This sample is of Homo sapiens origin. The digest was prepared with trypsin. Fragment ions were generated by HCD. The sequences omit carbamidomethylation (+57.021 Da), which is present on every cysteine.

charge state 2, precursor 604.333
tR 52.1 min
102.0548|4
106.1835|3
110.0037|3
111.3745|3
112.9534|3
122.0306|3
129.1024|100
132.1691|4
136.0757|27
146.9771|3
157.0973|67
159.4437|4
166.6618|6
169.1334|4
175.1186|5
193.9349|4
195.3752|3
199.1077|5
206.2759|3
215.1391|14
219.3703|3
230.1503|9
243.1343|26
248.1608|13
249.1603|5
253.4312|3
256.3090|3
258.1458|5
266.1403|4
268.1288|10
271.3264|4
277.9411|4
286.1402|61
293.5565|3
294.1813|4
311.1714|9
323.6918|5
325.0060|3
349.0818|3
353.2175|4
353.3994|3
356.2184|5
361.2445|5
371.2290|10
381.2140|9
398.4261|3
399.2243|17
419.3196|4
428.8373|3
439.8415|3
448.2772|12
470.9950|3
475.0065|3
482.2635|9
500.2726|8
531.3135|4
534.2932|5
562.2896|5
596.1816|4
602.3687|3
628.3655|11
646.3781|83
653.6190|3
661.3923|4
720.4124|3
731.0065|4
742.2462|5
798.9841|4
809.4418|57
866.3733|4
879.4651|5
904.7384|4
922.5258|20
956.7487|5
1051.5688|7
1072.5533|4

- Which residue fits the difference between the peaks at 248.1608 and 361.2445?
  The gap equals 113.0837 and corresponds to leucine or isoleucine (L/I), which has a residue mass of 113.0841.

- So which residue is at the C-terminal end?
  Lysine, written K.

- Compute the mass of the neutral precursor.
  Neutral mass = 2 × (m/z − 1.00728) = 1206.651 Da.

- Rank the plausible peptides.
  {"[Carbamyl]-IEIYPTSLTK": 0.99}

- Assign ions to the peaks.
  248.1608 y2 +TK, 361.2445 y3 +L, 448.2772 y4 +S, 646.3781 y6 +PT, 323.6918 y6^2+, 809.4418 y7 +Y, 922.5258 y8 +I, 1051.5688 y9 +E, 157.0973 b1 +[Carbamyl]-I, 286.1402 b2 +E, 399.2243 b3 +I, 562.2896 b4 +Y, 230.1503 y2-18, 531.3135 y5-18, 628.3655 y6-18, 268.1288 b2-18, 381.2140 b3-18, 129.1024 a1, 258.1458 a2, 371.2290 a3, 534.2932 a4, 199.1077 internal-PT, 215.1391 internal-LT, 243.1343 internal-EI, 500.2726 internal-PTSLT, 102.0548 immonium E, 136.0757 immonium Y

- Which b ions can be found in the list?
  b1, b2, b3 and b4.

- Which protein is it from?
  UDP-glucuronosyltransferase 2B7 (UGT2B7, P16662), residues 74 to 83.